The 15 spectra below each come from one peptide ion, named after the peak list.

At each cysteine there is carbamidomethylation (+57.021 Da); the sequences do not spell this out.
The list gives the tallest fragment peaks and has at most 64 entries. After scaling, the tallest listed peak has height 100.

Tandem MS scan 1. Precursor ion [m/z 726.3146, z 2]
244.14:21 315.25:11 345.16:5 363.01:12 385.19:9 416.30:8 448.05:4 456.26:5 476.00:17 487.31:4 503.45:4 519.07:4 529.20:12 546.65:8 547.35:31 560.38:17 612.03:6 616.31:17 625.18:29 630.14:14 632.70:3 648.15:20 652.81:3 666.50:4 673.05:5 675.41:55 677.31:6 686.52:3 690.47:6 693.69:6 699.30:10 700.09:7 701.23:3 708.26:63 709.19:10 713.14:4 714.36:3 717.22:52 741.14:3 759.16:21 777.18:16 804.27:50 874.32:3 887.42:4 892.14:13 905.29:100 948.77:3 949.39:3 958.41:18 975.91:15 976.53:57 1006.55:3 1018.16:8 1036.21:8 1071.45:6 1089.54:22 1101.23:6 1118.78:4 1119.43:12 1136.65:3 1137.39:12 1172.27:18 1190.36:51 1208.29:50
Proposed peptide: SDCLATEDGSTAPK (high)
Matched peaks: [(244.14, "y2"), (315.25, "y3"), (416.30, "y4"), (503.45, "y5"), (560.38, "y6"), (675.41, "y7"), (804.27, "y8"), (905.29, "y9"), (976.53, "y10"), (1089.54, "y11"), (625.18, "y12^2"), (363.01, "b3"), (476.00, "b4"), (547.35, "b5"), (648.15, "b6"), (777.18, "b7"), (892.14, "b8"), (949.39, "b9"), (1036.21, "b10"), (1137.39, "b11"), (1208.29, "b12"), (887.42, "y9-H2O"), (958.41, "y10-H2O"), (1071.45, "y11-H2O"), (616.31, "y12-H2O^2"), (345.16, "b3-H2O"), (529.20, "b5-H2O"), (630.14, "b6-H2O"), (759.16, "b7-H2O"), (874.32, "b8-H2O"), (1018.16, "b10-H2O"), (1119.43, "b11-H2O"), (1190.36, "b12-H2O"), (448.05, "a4"), (519.07, "a5"), (717.22, "p-H2O^2")]

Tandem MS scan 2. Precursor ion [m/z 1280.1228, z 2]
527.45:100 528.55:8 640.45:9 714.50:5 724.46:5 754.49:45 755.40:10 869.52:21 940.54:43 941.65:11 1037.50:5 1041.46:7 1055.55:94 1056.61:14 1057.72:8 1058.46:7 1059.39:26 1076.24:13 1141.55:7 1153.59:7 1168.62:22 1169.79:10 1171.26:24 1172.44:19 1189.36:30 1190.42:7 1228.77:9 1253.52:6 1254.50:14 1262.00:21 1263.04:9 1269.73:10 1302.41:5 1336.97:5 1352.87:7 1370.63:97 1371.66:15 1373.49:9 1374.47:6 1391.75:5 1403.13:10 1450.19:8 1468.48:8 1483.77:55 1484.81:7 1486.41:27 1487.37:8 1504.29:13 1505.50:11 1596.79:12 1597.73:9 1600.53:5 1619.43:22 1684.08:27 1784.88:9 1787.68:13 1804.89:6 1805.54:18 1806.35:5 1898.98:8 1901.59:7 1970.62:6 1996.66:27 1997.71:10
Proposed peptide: IWDMDNTSLLTTIDADGGLPASPR (high)
Matched peaks: [(527.45, "y5"), (640.45, "y6"), (754.49, "y8"), (869.52, "y9"), (940.54, "y10"), (1055.55, "y11"), (1168.62, "y12"), (1269.73, "y13"), (1370.63, "y14"), (1483.77, "y15"), (1596.79, "y16"), (1684.08, "y17"), (1784.88, "y18"), (1898.98, "y19"), (1076.24, "b9"), (1189.36, "b10"), (1391.75, "b12"), (1037.50, "y11-H2O"), (1352.87, "y14-H2O"), (1058.46, "b9-H2O"), (1059.39, "b9-NH3"), (1373.49, "b12-H2O"), (1787.68, "b16-H2O"), (528.55, "y5 iso1"), (755.40, "y8 iso1"), (941.65, "y10 iso1"), (1056.61, "y11 iso1"), (1169.79, "y12 iso1"), (1190.42, "b10 iso1"), (1371.66, "y14 iso1"), (1374.47, "b12-H2O iso1"), (1484.81, "y15 iso1"), (1597.73, "y16 iso1")]

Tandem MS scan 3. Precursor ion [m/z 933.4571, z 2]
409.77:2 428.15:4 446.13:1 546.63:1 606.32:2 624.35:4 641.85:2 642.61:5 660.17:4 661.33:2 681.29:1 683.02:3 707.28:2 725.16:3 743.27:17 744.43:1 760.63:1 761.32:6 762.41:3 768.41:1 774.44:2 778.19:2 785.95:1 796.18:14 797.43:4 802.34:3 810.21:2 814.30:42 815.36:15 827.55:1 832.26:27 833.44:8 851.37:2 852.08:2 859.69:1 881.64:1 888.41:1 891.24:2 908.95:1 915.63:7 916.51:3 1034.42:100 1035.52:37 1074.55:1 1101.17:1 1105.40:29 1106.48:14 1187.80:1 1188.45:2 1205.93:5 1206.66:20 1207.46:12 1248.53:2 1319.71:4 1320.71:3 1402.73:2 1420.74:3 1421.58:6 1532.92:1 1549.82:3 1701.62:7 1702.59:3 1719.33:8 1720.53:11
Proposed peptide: GATSETLTAPYNDVEAVK (high)
Matched peaks: [(1034.42, "y9"), (1105.40, "y10"), (1319.71, "y12"), (761.32, "b8"), (832.26, "b9"), (1720.53, "y16-NH3"), (743.27, "b8-H2O"), (814.30, "b9-H2O"), (1701.62, "b17-H2O"), (1206.66, "y11 or b12"), (744.43, "b8-H2O iso1"), (762.41, "b8 iso1"), (815.36, "b9-H2O iso1"), (833.44, "b9 iso1"), (1035.52, "y9 iso1"), (1106.48, "y10 iso1"), (1320.71, "y12 iso1")]

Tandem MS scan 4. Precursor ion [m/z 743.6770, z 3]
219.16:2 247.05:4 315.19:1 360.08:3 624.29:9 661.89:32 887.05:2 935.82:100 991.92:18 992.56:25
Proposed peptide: FVLPSMDDFSSTDYSVHGPK (fairly high)
Matched peaks: [(624.29, "y6"), (887.05, "y16^2"), (935.82, "y17^2"), (991.92, "y18^2"), (661.89, "y18^3"), (247.05, "b2"), (360.08, "b3"), (219.16, "a2")]

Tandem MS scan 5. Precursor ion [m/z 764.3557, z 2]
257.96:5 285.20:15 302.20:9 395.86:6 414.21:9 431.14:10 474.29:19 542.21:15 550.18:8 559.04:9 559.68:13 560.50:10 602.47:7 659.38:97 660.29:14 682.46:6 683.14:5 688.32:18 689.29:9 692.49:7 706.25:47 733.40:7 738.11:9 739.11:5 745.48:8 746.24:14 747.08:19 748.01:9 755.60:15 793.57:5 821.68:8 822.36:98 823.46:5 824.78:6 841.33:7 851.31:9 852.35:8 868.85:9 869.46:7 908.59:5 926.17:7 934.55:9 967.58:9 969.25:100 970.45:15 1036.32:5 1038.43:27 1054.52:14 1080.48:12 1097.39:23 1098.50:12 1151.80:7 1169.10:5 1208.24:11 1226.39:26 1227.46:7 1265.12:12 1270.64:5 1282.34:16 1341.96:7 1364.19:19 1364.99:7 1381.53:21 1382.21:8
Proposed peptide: WDEQFYGQDLVK (high)
Matched peaks: [(474.29, "y4"), (602.47, "y5"), (659.38, "y6"), (822.36, "y7"), (969.25, "y8"), (1097.39, "y9"), (1226.39, "y10"), (302.20, "b2"), (431.14, "b3"), (559.04, "b4"), (706.25, "b5"), (869.46, "b6"), (926.17, "b7"), (1054.52, "b8"), (1282.34, "b10"), (1381.53, "b11"), (1080.48, "y9-NH3"), (542.21, "b4-NH3"), (688.32, "b5-H2O"), (851.31, "b6-H2O"), (1036.32, "b8-H2O"), (841.33, "a6"), (755.60, "p-H2O^2"), (660.29, "y6 iso1"), (823.46, "y7 iso1"), (1098.50, "y9 iso1"), (1227.46, "y10 iso1")]

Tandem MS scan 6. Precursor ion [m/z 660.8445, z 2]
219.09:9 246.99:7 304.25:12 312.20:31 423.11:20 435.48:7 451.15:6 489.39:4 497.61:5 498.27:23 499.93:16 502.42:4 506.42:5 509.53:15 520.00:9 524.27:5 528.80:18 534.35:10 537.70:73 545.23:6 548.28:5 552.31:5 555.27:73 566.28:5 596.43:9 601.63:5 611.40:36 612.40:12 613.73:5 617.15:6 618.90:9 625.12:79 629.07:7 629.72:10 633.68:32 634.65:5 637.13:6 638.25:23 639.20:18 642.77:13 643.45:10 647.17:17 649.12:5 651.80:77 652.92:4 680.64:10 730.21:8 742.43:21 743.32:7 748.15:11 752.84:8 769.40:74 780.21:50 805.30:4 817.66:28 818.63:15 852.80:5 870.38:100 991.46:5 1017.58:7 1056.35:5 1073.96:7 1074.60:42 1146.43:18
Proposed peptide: VFGFTITGGEHR (high)
Matched peaks: [(312.20, "y2"), (498.27, "y4"), (555.27, "y5"), (769.40, "y7"), (870.38, "y8"), (1017.58, "y9"), (509.53, "y9^2"), (1074.60, "y10"), (537.70, "y10^2"), (611.40, "y11^2"), (304.25, "b3"), (451.15, "b4"), (552.31, "b5"), (1146.43, "b11"), (638.25, "y6-H2O"), (528.80, "y10-H2O^2"), (534.35, "b5-H2O"), (991.46, "b10-H2O"), (219.09, "a2"), (524.27, "a5"), (651.80, "p-H2O^2")]

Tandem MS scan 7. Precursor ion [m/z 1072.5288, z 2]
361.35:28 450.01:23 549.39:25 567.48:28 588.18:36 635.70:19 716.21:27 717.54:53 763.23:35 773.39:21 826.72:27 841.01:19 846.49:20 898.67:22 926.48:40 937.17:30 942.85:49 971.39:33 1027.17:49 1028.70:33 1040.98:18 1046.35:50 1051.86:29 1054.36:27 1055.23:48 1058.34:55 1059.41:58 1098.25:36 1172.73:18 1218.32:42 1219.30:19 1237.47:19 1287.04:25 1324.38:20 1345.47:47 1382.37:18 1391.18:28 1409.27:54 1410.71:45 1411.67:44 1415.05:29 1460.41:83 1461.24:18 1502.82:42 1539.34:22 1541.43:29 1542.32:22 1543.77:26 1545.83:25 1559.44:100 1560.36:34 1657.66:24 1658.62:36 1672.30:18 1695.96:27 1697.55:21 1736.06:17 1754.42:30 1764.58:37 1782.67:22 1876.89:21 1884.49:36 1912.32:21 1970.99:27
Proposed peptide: TTGLVLVDCSATYDTVGMLK (high)
Matched peaks: [(763.23, "y7"), (926.48, "y8"), (1027.17, "y9"), (1098.25, "y10"), (549.39, "y10^2"), (1345.47, "y12"), (1460.41, "y13"), (1559.44, "y14"), (1672.30, "y15"), (942.85, "y17^2"), (971.39, "y18^2"), (1046.35, "b10"), (1218.32, "b12"), (1541.43, "y14-H2O"), (1884.49, "b18 or y17"), (1219.30, "b12 iso1"), (1461.24, "y13 iso1"), (1542.32, "y14-H2O iso1"), (1560.36, "y14 iso1")]

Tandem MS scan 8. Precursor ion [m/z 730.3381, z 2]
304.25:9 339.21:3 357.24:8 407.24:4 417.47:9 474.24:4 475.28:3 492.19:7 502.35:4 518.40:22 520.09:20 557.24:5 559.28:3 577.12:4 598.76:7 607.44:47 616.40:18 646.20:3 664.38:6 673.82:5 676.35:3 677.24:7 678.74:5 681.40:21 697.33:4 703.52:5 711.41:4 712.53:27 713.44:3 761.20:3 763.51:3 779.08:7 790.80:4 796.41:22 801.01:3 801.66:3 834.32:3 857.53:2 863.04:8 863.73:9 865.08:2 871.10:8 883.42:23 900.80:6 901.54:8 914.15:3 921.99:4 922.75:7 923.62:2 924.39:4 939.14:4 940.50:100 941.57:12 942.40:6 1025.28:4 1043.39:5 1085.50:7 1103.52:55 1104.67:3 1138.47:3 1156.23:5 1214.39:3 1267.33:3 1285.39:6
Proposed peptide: LDQYGSDYTLER (high)
Matched peaks: [(304.25, "y2"), (417.47, "y3"), (518.40, "y4"), (681.40, "y5"), (796.41, "y6"), (883.42, "y7"), (940.50, "y8"), (1103.52, "y9"), (616.40, "y10^2"), (673.82, "y11^2"), (357.24, "b3"), (520.09, "b4"), (942.40, "b8"), (1043.39, "b9"), (1085.50, "y9-H2O"), (607.44, "y10-H2O^2"), (339.21, "b3-H2O"), (502.35, "b4-H2O"), (559.28, "b5-H2O"), (924.39, "b8-H2O"), (1138.47, "b10-H2O"), (492.19, "a4"), (941.57, "y8 iso1"), (1104.67, "y9 iso1")]

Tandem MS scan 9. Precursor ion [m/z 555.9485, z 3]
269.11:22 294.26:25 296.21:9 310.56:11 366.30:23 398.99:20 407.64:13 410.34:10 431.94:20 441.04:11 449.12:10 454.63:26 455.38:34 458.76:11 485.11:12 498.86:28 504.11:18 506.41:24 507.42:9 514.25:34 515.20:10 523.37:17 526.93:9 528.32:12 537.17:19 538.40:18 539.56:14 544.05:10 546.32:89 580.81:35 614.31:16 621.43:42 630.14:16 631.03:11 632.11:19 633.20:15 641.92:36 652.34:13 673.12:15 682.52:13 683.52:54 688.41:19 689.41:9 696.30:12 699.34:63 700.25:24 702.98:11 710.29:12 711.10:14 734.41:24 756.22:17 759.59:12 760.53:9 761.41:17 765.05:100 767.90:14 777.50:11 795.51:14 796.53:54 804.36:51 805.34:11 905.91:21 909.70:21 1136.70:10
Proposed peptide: HMDTFGDKLDVLFK (high)
Matched peaks: [(294.26, "y2"), (506.41, "y4"), (621.43, "y5"), (734.41, "y6"), (431.94, "y7^2"), (641.92, "y11^2"), (699.34, "y12^2"), (765.05, "y13^2"), (269.11, "b2"), (804.36, "b7"), (523.37, "b9^2"), (580.81, "b10^2"), (614.31, "b5-H2O"), (514.25, "b9-H2O^2"), (507.42, "y4 iso1"), (805.34, "b7 iso1")]

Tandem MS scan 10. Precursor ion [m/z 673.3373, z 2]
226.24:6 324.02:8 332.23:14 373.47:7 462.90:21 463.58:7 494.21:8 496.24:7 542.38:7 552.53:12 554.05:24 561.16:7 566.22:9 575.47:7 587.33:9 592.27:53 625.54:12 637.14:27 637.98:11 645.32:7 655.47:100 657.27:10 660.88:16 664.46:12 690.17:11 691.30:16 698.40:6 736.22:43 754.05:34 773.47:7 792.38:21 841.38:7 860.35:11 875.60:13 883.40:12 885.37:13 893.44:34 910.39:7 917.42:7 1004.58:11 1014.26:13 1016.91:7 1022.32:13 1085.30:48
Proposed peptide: (pyro)-QLVETTVEMANK (high)
Matched peaks: [(332.23, "y3"), (592.27, "y5"), (691.30, "y6"), (792.38, "y7"), (893.44, "y8"), (1022.32, "y9"), (561.16, "y10^2"), (324.02, "b3"), (554.05, "b5"), (655.47, "b6"), (883.40, "b8"), (1014.26, "b9"), (1085.30, "b10"), (637.14, "b6-H2O"), (736.22, "b7-H2O"), (664.46, "p-H2O^2"), (637.98, "b6-H2O iso1")]

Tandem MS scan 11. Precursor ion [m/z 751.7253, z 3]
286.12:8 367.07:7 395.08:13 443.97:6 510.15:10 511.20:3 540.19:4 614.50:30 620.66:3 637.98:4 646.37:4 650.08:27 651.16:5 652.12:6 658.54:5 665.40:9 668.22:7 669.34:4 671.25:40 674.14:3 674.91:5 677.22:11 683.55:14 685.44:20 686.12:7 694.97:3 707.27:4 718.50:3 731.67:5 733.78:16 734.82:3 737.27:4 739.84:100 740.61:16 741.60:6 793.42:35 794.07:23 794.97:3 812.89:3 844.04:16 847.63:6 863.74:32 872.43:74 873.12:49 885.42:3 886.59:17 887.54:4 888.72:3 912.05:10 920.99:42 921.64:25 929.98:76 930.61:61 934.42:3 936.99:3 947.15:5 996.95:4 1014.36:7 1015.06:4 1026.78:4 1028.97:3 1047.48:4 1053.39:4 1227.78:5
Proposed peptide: (pyro)-QIGLDGTSEAAPALVGHIHLDR (fairly high)
Matched peaks: [(540.19, "y4"), (847.63, "y7"), (1227.78, "y11"), (614.50, "y11^2"), (650.08, "y12^2"), (685.44, "y13^2"), (793.42, "y15^2"), (844.04, "y16^2"), (872.43, "y17^2"), (929.98, "y18^2"), (1015.06, "y20^2"), (395.08, "b4"), (510.15, "b5"), (668.22, "b7"), (920.99, "y18-H2O^2"), (737.27, "b8-H2O"), (677.22, "y20^3 or y13-NH3^2"), (511.20, "b5 iso1"), (669.34, "b7 iso1")]

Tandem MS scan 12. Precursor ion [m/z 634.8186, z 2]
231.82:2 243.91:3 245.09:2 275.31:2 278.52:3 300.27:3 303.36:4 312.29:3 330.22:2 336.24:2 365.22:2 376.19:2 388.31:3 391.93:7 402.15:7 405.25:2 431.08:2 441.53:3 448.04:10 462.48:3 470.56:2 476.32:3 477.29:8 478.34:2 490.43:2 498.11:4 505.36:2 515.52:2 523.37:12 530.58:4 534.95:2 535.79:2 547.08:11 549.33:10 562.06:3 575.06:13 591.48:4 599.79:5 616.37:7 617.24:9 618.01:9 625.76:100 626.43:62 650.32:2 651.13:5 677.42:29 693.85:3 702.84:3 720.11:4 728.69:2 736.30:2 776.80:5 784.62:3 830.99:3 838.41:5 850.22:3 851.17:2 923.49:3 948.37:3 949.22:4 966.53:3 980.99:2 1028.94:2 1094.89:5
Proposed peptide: QCGFVQFVQR (high)
Matched peaks: [(303.36, "y2"), (402.15, "y3"), (549.33, "y4"), (677.42, "y5"), (923.49, "y7"), (966.53, "b8"), (476.32, "b4-NH3"), (948.37, "b8-H2O"), (625.76, "p-H2O^2")]

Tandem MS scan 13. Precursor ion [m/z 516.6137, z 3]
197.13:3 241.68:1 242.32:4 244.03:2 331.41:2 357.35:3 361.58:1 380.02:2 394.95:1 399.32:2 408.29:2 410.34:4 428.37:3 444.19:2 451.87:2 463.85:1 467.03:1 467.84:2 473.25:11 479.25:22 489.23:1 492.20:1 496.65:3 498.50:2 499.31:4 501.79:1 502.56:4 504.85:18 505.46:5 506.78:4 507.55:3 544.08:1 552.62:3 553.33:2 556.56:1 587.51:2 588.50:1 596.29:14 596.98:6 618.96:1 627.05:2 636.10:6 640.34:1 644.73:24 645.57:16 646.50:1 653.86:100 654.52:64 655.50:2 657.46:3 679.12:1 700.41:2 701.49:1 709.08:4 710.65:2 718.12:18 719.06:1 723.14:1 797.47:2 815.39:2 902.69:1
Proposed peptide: IKDSTTSGTTKPSPK (high)
Matched peaks: [(331.41, "y3"), (428.37, "y4"), (657.46, "y6"), (815.39, "y8"), (451.87, "y9^2"), (502.56, "y10^2"), (596.29, "y12^2"), (653.86, "y13^2"), (718.12, "y14^2"), (479.25, "y14^3"), (242.32, "b2"), (357.35, "b3"), (410.34, "y4-H2O"), (473.25, "y14-H2O^3")]

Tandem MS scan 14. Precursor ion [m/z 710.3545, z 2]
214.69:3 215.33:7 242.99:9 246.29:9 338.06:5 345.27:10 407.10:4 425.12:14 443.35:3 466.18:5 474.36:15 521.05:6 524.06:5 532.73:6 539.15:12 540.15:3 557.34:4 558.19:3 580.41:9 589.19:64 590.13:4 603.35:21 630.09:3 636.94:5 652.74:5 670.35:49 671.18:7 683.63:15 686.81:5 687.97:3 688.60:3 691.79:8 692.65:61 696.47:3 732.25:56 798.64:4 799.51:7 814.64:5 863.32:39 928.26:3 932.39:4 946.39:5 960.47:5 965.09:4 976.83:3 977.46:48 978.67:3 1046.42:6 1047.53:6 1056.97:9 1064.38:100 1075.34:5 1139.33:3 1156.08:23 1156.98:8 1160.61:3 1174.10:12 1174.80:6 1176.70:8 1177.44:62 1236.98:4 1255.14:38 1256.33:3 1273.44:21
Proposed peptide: EILSNMEEEVVK (high)
Matched peaks: [(246.29, "y2"), (345.27, "y3"), (474.36, "y4"), (603.35, "y5"), (732.25, "y6"), (863.32, "y7"), (977.46, "y8"), (1064.38, "y9"), (532.73, "y9^2"), (1177.44, "y10"), (589.19, "y10^2"), (242.99, "b2"), (443.35, "b4"), (557.34, "b5"), (946.39, "b8"), (1075.34, "b9"), (1273.44, "b11"), (960.47, "y8-NH3"), (1046.42, "y9-H2O"), (580.41, "y10-H2O^2"), (338.06, "b3-H2O"), (425.12, "b4-H2O"), (539.15, "b5-H2O"), (670.35, "b6-H2O"), (928.26, "b8-H2O")]

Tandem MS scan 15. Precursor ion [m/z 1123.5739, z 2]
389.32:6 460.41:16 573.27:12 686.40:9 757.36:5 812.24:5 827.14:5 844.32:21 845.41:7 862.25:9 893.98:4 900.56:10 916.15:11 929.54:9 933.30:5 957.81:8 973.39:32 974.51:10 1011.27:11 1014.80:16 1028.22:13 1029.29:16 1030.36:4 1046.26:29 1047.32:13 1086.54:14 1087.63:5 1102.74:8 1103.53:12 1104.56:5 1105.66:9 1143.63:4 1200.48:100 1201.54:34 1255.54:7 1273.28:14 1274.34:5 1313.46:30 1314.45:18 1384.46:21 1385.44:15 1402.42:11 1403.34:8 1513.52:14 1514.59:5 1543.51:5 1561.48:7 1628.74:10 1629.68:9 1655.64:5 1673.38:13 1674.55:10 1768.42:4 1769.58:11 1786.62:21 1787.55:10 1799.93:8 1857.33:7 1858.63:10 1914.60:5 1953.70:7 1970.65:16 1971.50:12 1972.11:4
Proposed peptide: AFLDGNDEALGGIESAIIAIEK (high)
Matched peaks: [(573.27, "y5"), (686.40, "y6"), (757.36, "y7"), (844.32, "y8"), (973.39, "y9"), (1086.54, "y10"), (1143.63, "y11"), (1200.48, "y12"), (1313.46, "y13"), (1513.52, "y15"), (1628.74, "y16"), (1799.93, "y18"), (900.56, "y18^2"), (1914.60, "y19"), (957.81, "y19^2"), (1014.80, "y20^2"), (862.25, "b8"), (933.30, "b9"), (1046.26, "b10"), (1103.53, "b11"), (1273.28, "b13"), (1402.42, "b14"), (1673.38, "b17"), (1786.62, "b18"), (1970.65, "b20"), (827.14, "y8-NH3"), (916.15, "b9-NH3"), (1028.22, "b10-H2O"), (1029.29, "b10-NH3"), (1255.54, "b13-H2O"), (1543.51, "b16-NH3"), (1655.64, "b17-H2O"), (1769.58, "b18-NH3"), (1953.70, "b20-NH3"), (1384.46, "y14 or b14-H2O"), (845.41, "y8 iso1"), (974.51, "y9 iso1"), (1030.36, "b10-NH3 iso1"), (1047.32, "b10 iso1"), (1087.63, "y10 iso1"), (1104.56, "b11 iso1"), (1201.54, "y12 iso1"), (1274.34, "b13 iso1"), (1314.45, "y13 iso1"), (1403.34, "b14 iso1"), (1514.59, "y15 iso1"), (1629.68, "y16 iso1"), (1674.55, "b17 iso1"), (1787.55, "b18 iso1"), (1971.50, "b20 iso1")]

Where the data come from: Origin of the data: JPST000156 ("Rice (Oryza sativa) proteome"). Taxon: Oryza sativa. Proteolysis was carried out with trypsin. The spectra were recorded on LTQ Orbitrap. Fragment masses are of low resolution, good to about 0.5 m/z.